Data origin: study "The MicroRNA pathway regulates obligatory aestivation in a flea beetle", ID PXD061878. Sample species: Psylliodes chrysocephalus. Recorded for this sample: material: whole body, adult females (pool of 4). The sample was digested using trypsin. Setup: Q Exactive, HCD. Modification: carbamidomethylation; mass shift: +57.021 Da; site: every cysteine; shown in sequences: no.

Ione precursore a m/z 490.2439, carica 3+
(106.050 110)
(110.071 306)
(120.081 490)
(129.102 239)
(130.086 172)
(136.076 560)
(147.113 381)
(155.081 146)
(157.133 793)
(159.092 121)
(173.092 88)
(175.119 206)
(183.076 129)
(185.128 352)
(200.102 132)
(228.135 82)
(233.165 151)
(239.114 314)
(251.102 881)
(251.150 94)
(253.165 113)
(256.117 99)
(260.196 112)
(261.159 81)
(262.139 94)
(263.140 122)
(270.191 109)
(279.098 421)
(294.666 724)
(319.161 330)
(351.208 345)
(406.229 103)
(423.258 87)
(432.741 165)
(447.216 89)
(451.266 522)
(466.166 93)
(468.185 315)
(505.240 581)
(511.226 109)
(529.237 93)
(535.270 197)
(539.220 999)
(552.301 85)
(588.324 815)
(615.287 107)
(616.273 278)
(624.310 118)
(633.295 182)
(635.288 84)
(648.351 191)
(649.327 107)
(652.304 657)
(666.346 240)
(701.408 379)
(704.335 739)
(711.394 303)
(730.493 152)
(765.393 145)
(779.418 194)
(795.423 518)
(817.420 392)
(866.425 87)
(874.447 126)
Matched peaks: [(539.220, "b5"), (704.335, "y6"), (652.304, "b6"), (505.240, "y4"), (817.420, "y7"), (147.113, "y1"), (319.161, "y3"), (468.185, "b4"), (239.114, "b2"), (110.071, "H immonium"), (616.273, "y5-NH3"), (129.102, "y1-H2O"), (633.295, "y5"), (130.086, "y1-NH3"), (765.393, "b7"), (159.092, "W immonium"), (624.310, "a6"), (511.226, "a5"), (615.287, "y5-H2O"), (262.139, "y2")]
Interpretation: THNDAILAQWGDK (99%)
Formula: C64H97N19O21 | Theoretical neutral mass: 1467.7106 Da | Precursor error: -0.5 ppm | Bond coverage: 10 of 12 | From protein: Adenylate kinase (PSYICH_LOCUS9274, A0A9P0GFB1) | Protein positions: 281-293 | Organism: Psylliodes chrysocephalus | Neutral mass: 1467.710 Da